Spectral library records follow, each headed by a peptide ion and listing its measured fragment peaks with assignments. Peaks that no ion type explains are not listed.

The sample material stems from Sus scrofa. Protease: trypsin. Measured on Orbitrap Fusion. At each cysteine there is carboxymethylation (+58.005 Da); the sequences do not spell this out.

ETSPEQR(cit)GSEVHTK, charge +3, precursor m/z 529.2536
147.114 ... 10 y1
157.098 ... 9 internal SP-CO
167.083 ... 9 internal SP-H2O
185.093 ... 45 internal SP
199.109 ... 21 internal PE-CO
203.105 ... 13 a2
213.089 ... 20 b2-H2O
227.104 ... 43 internal PE
230.151 ... 4 y2-H2O
231.099 ... 8 b2
237.137 ... 5 internal VH
239.116 ... 10 internal HT
240.101 ... 6 internal EQ-H2O
242.648 ... 6 y4++
248.163 ... 28 y2
258.111 ... 5 internal EQ
296.127 ... 9 internal SPE-H2O
300.122 ... 8 b3-H2O
314.139 ... 9 internal SPE
337.153 ... 4 internal PEQ-H2O
350.689 ... 5 y6++
355.166 ... 33 internal PEQ
367.213 ... 13 y3-H2O
370.192 ... 7 y7-H2O++
379.199 ... 10 y7++
385.224 ... 33 y3
397.176 ... 4 b4-H2O
442.196 ... 6 internal SPEQ
449.228 ... 10 y8-NH3++
466.284 ... 5 y4-H2O
484.293 ... 26 y4
512.772 ... 9 y9-H2O++
513.263 ... 11 y9-NH3++
626.309 ... 29 y11-NH3++
634.822 ... 12 y11++
669.828 ... 7 y12-NH3++
678.332 ... 4 y12++
682.361 ... 6 y6-H2O
700.372 ... 19 y6
739.382 ... 24 y7-H2O
757.393 ... 100 y7
897.451 ... 21 y8-NH3
1025.507 ... 13 y9-NH3
1154.561 ... 8 y10-NH3
Certainty: 99%

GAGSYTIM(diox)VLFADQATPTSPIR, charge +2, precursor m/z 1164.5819
175.120 ... 9 y1
255.112 ... 3 b4-H2O
288.207 ... 3 y2
334.143 ... 3 internal FAD
376.194 ... 5 internal IM(diox)V
378.173 ... 5 internal TIM(diox)
385.260 ... 18 y3
408.193 ... 4 a5
418.177 ... 6 b5-H2O
436.188 ... 3 b5
472.293 ... 7 y4
477.244 ... 4 internal TIM(diox)V
509.239 ... 3 a6
519.225 ... 11 b6-H2O
523.264 ... 3 internal M(diox)VLF
537.238 ... 5 b6
541.243 ... 2 internal YTIM(diox)
632.311 ... 10 b7-H2O
650.322 ... 4 b7
653.373 ... 4 y6-NH3
670.396 ... 100 y6
771.445 ... 30 y7
795.345 ... 11 b8-H2O
813.359 ... 6 b8
842.483 ... 20 y8
894.415 ... 16 b9-H2O
912.428 ... 11 b9
953.513 ... 6 y9-NH3
970.543 ... 37 y9
1007.500 ... 9 b10-H2O
1025.509 ... 6 b10
1085.571 ... 46 y10
1154.569 ... 5 b11-H2O
1156.608 ... 71 y11
1172.588 ... 3 b11
1225.598 ... 3 b12-H2O
1243.617 ... 2 b12
1244.615 ... 2 b12 13C
1285.673 ... 4 y12-H2O
1286.649 ... 3 y12-NH3
1303.680 ... 92 y12
1358.657 ... 2 b13
1416.765 ... 69 y13
1515.837 ... 22 y14
1678.867 ... 38 y15
1791.951 ... 15 y16
1892.996 ... 11 y17
Certainty: 90%

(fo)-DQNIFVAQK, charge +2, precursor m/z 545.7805
120.082 ... 41 Imm-F
129.103 ... 21 y1-H2O
130.087 ... 15 y1-NH3
144.030 ... 7 b1
147.114 ... 44 y1
200.105 ... 13 internal AQ
200.141 ... 10 internal NI-CO
219.151 ... 11 internal FV-CO
228.137 ... 14 internal NI
244.095 ... 13 a2
247.147 ... 13 internal FV
254.081 ... 25 b2-H2O
257.164 ... 17 y2-H2O
258.148 ... 31 y2-NH3
261.161 ... 7 internal IF
272.091 ... 60 b2
275.174 ... 22 y2
299.176 ... 6 internal VAQ
318.184 ... 8 internal FVA
346.213 ... 72 y3
358.138 ... 8 a3
368.125 ... 41 b3-H2O
369.113 ... 16 b3-NH3
375.206 ... 6 internal NIF
386.136 ... 60 b3
428.254 ... 7 y4-NH3
445.283 ... 53 y4
471.229 ... 7 a4
499.221 ... 25 b4
575.327 ... 10 y5-NH3
592.354 ... 100 y5
628.284 ... 6 b5-H2O
705.438 ... 24 y6
802.462 ... 8 y7-NH3
819.484 ... 17 y7
Certainty: 85%

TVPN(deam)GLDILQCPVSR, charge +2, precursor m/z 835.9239
173.128 ... 5 a2
201.123 ... 3 b2
458.274 ... 2 y4
498.220 ... 4 internal PN(deam)GLD
611.304 ... 2 internal PN(deam)GLDI
619.285 ... 3 y5
726.862 ... 2 y13-H2O++
727.357 ... 2 y13-NH3++
735.867 ... 100 y13++
747.346 ... 6 y6
860.430 ... 6 y7
973.513 ... 6 y8
1088.545 ... 4 y9
1258.638 ... 2 y11
1373.667 ... 3 y12
1470.720 ... 5 y13
Certainty: 98%